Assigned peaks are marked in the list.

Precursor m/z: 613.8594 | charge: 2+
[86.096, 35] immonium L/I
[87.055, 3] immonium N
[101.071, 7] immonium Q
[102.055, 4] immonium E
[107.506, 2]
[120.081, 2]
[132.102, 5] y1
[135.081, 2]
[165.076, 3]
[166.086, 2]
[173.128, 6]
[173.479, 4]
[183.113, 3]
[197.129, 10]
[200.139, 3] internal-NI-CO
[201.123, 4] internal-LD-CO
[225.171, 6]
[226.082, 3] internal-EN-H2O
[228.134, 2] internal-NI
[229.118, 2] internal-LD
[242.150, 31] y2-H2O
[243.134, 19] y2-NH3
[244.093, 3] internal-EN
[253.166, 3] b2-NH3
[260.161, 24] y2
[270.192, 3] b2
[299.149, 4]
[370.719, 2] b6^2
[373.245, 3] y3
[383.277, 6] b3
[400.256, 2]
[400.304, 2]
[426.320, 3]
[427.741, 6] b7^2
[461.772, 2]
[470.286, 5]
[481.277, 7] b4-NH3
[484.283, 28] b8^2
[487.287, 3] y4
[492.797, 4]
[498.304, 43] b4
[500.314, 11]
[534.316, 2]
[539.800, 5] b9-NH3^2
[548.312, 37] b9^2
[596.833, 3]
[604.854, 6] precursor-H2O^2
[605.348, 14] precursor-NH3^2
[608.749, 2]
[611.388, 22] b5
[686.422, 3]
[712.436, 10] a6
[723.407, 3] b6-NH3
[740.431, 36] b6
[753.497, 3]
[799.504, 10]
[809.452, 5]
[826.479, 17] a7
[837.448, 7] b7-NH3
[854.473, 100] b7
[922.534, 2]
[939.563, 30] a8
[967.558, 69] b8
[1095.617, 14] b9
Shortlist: {"RLLDLENIQI": "99%"}
PTMs: none; Theoretical neutral mass: 1225.7030 Da; Precursor error: +1.0 ppm; Intensity explained: 86%; Backbone bonds with an ion: 8 of 9; Order not shown by the fragments: R1-L2

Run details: The analysed material came from Homo sapiens. The sample: run type: fraction series; strain: SK-N-MC expressing HLA-A*02:01; material: cells; health: Ewing sarcoma; treatment: interferon gamma; dose: 100 IU/mL; time: 24 h; extract: HLA class I peptides (bb7.2 immunoprecipitation); fraction: 2. Take into account that no protease digestion was applied to these peptides. Fragmentation: HCD; instrument: Orbitrap Fusion.